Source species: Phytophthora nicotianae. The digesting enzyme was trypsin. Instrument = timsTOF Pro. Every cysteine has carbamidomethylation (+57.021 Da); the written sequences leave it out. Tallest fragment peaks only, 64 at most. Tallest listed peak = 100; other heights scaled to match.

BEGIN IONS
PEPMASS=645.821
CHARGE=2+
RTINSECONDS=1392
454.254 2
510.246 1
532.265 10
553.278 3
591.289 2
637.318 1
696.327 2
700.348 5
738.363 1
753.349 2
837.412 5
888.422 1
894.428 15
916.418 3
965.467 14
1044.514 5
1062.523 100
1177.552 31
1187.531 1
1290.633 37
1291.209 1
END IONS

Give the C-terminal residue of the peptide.
Lysine, written K.

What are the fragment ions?
510.246 [int. PAGHF] | 553.278 [y4+] | 591.289 [b6+] | 696.327 [int. PAGHFW] | 700.348 [y5+] | 738.363 [b7+] | 837.412 [y6+] | 894.428 [y7+] | 965.467 [y8+] | 1062.523 [y9+] | 1177.552 [y10+] | 1290.633 [prec+]

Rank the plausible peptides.
IDPAGHFWGYK, probability 99%

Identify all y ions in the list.
y4, y5, y6, y7, y8, y9 and y10.

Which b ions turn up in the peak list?
b6 and b7.